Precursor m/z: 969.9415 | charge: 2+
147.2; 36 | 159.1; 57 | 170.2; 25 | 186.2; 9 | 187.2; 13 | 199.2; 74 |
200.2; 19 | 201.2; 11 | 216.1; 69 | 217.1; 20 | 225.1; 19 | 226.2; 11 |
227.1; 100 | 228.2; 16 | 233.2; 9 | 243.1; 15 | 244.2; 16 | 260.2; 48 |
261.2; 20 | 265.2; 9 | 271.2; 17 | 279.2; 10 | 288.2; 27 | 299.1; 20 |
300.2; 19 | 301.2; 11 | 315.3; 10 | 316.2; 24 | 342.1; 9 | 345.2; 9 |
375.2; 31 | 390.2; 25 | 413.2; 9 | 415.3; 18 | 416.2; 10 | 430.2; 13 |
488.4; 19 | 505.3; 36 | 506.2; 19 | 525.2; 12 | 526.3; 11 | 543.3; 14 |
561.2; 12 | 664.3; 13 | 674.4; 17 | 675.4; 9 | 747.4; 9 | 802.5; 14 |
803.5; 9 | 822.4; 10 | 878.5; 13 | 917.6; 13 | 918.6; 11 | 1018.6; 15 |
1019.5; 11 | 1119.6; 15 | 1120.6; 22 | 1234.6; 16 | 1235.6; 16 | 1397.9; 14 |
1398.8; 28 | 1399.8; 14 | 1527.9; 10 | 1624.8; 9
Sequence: WEPEYDTTDQWLDIK
Confidence: near certain
Elemental formula: C89H123N19O30 | Precursor error: +0.1 ppm | Intensity explained: 28% | Bonds covered: 11 of 14 | Protein match: Hemocytin isoform X1 (LOC411597, A0A7M7GRN2) | Location: 2025-2039 | Termini: one end was not made by the enzyme | Order not shown by the fragments: W1-E2, E4-Y5, D6-T7
Labelled peaks: 147.2 y1 +K, 260.2 y2 +I, 375.2 y3 +D, 488.4 y4 +L, 674.4 y5 +W, 802.5 y6 +Q, 917.6 y7 +D, 1018.6 y8 +T, 1234.6 y10 +DT, 316.2 b2 +WE, 413.2 b3 +P, 243.1 y2-NH3, 299.1 b2-NH3, 525.2 b4-NH3, 288.2 a2, 1119.6 y9 or b9-H2O, 675.4 y5 iso1, 803.5 y6 iso1, 1019.5 y8 iso1

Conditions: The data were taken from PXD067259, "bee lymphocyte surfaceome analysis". The sample was prepared from Apis mellifera. Hemolymph hemocytes pelleted, washed with EDTA-DPBS or EDTA-ABC, cell-surface shaving with trypsin 1 h at 37°C, supernatant further digested 16 h, Omix tip cleanup; nano LC (uPAC column) on Orbitrap Exploris 240, 60 min DDA shotgun. Conditions of this sample: material: hemocytes; extract: cell-surface tryptic shaving peptides. Proteins were digested with trypsin. Note that the data were acquired on Orbitrap Exploris 240 with HCD fragmentation. Low-resolution MS/MS; allow 0.5 m/z on fragment masses.